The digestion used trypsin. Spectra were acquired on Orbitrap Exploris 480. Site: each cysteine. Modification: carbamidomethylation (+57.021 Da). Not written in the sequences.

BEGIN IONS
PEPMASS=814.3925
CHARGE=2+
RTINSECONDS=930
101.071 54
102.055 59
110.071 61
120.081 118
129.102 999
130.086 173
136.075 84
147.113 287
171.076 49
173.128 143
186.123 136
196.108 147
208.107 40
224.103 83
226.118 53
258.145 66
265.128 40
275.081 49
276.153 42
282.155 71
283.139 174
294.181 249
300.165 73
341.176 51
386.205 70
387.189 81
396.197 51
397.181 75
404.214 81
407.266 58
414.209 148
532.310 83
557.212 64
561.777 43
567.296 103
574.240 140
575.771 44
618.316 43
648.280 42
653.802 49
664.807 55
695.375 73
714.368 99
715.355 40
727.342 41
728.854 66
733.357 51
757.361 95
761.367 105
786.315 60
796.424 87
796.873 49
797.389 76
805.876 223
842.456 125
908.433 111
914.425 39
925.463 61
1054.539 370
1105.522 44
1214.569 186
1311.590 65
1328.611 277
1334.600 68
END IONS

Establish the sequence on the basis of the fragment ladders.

The 2+ precursor at m/z 814.3925 corresponds to a neutral mass of 1626.770 Da.

Reading the y ions from the C-terminus, with water plus a proton (19.018) as the start:
y1 147.113: +128.095 = K
y2 294.181: +147.068 = F
y3 407.266: +113.085 = L/I
y4 567.296: +160.030 = C(+57.02)
y5 714.368: +147.072 = F
y6 842.456: +128.088 = K
y8 1054.539: +212.083 = possibly D + P (order not shown)
y9 1214.569: +160.030 = C(+57.02)
y10 1328.611: +114.042 = N
The last y ion falls 299.17 short of MH+, which corresponds to possibly L/I + W (order not shown)

b ladder as read from the N-terminus, with a proton (1.007) as the base:
b ion 300.165: +299.158 = possibly L/I + W (order not shown)
b ion 414.209: +114.044 = N
b ion 574.240: +160.031 = C(+57.02)
b ion 786.315: +212.075 = possibly D + P (order not shown)
b ion 914.425: +128.110 = K
b ion 1334.600: +420.175 = a gap, left open
Remaining mass between the last b ion and MH+ - H2O: 275.17 = possibly F + K (order not shown)

Putting the steps together: {299.158}NC{212.075}KFCLFK. This is not a full sequence. L = Leu or Ile.

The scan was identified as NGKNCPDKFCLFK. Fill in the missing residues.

299.158 Da is NGK, whose residues add up to 299.159.
212.075 Da is PD, whose residues add up to 212.080.
Calculated mass 1626.765 Da; observed 1626.770 Da.

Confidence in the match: high, 99%
Fragment matches: 129.102 is y_1-H2O | 1054.539 is y_8 | 147.113 is y_1 | 1328.611 is y_10 | 294.181 is y_2 | 805.876 is precursor-NH3++ | 1214.569 is y_9 | 283.139 is b_3-NH3 | 130.086 is y_1-NH3 | 414.209 is b_4 | 574.240 is b_5 | 186.123 is int. GK | 842.456 is y_6 | 120.081 is imm. F | 761.367 is int. PDKFCL | 567.296 is y_4 | 714.368 is y_5 | 757.361 is y_12++ | 397.181 is b_4-NH3 | 300.165 is b_3 | 282.155 is b_3-H2O | 1334.600 is b_11 | 728.854 is y_11++ | 1311.590 is y_10-NH3 | 557.212 is b_5-NH3 | 786.315 is b_7 | 407.266 is y_3 | 664.807 is y_10++ | 396.197 is b_4-H2O | 275.081 is int. NC | 648.280 is int. PDKFC | 914.425 is b_8